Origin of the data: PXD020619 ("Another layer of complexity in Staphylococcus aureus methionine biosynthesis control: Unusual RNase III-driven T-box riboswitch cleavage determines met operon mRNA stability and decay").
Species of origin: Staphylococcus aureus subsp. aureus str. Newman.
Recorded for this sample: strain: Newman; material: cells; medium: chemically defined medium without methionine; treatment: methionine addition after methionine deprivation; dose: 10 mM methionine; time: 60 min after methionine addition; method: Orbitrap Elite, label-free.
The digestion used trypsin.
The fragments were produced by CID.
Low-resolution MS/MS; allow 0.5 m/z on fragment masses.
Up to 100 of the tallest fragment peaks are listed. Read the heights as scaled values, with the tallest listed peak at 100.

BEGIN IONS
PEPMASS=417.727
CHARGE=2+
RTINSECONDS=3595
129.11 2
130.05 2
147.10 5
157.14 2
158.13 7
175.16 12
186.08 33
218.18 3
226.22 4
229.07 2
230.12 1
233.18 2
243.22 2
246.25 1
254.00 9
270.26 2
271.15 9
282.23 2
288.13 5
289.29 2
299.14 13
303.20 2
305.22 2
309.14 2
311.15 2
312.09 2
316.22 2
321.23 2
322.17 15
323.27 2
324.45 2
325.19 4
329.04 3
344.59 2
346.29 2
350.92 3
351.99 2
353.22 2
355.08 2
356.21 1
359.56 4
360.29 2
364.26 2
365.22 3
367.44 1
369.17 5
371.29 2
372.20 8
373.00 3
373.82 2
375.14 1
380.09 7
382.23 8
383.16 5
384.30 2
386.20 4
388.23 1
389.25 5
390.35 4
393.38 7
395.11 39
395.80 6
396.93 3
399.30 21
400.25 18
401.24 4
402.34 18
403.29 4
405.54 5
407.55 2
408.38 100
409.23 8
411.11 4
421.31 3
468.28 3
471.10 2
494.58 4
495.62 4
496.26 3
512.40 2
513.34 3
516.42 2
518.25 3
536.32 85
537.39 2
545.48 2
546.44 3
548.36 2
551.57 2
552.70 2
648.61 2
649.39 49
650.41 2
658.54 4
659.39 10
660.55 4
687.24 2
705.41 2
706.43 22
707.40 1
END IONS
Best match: [Carbamidomethyl]-AGIDVFR
Reliability: fair, 80%
Assignments: 175.16 -> y1, 186.08 -> b2, 271.15 -> a3, 299.14 -> b3, 305.22 -> y2-17, 322.17 -> y2, 408.38 -> prec-18^2, 421.31 -> y3, 513.34 -> b5, 518.25 -> y4-18, 536.32 -> y4, 537.39 -> y4 isotope, 649.39 -> y5, 650.41 -> y5 isotope, 706.43 -> y6, 707.40 -> y6 isotope